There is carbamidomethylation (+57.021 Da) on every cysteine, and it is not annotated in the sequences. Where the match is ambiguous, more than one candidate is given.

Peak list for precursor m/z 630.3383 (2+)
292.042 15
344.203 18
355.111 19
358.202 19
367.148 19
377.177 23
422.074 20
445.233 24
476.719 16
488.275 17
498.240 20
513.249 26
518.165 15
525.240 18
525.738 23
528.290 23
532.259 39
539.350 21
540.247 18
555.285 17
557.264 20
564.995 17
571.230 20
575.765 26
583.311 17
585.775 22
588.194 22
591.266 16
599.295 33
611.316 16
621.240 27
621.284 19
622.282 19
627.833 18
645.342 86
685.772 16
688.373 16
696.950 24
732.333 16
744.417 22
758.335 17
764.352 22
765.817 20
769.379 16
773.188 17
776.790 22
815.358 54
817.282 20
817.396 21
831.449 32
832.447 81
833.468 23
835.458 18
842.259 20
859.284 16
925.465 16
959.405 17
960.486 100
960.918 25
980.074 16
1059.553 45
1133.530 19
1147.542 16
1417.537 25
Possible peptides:
1) SLVESVLSSPNK [99%]
Calculated monoisotopic mass: 1258.6769 Da
Error: -11.8 ppm
Explained intensity: 25%
Bonds covered: 8 of 11
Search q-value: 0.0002
Precursor neutral mass: 1258.662 Da
Residues whose order the peaks leave open: S1-L2, P10-K12
Peak assignments: 358.202 [y3], 445.233 [y4], 498.240 [b5-H2O], 532.259 [y5], 645.342 [y6], 744.417 [y7], 831.449 [y8], 960.486 [y9], 1059.553 [y10]

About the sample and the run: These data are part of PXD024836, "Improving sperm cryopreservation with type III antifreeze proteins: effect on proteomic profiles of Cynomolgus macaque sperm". Sample details: organism: Macaca fascicularis; material: sperm. Digest: trypsin. Which instrument? timsTOF Pro.